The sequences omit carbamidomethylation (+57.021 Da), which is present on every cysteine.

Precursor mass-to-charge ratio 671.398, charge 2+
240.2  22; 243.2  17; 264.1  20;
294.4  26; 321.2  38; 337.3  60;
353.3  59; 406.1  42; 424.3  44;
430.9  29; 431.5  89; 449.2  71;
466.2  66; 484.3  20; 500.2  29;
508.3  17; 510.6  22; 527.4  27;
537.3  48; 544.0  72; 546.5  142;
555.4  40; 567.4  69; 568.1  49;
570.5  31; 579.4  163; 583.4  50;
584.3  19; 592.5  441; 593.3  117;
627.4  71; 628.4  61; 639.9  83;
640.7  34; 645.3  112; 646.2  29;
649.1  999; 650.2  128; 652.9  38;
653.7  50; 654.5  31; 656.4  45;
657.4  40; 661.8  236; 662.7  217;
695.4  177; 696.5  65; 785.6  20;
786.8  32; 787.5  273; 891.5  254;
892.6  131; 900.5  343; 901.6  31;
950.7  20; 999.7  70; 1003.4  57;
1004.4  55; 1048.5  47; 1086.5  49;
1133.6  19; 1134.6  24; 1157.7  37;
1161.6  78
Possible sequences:
- ALASVLLQDHIR[Label:13C(6)] | 99%
Calculated mass: 1340.7872 Da; Intensity explained: 25%; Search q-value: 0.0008; Source protein: Atlastin-3 (Atl3, Q91YH5); Position in protein: 45-56; Order taken from the database: A1-L2, L7-Q8
Fragment ions: 294.4 -> y2 | 424.3 -> b5-18 | 431.5 -> y3 | 537.3 -> b6-18 | 544.0 -> y9^2+ | 546.5 -> y4 | 555.4 -> b6 | 579.4 -> y10^2+ | 656.4 -> y5-18 | 787.5 -> y6 | 900.5 -> y7 | 901.6 -> y7 isotope | 999.7 -> y8 | 1157.7 -> y10 | 1161.6 -> b11

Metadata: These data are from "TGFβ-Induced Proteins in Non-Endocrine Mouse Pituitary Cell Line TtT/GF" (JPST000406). Derived from Mus musculus. Sample conditions: strain: TtT/GF; material: cultured cells; silac mix: vehicle (light) and TGFβ (heavy); fraction: fraction 16. Cleaved with trypsin. Which instrument? LTQ Orbitrap. Fragment tolerance: 0.5 m/z.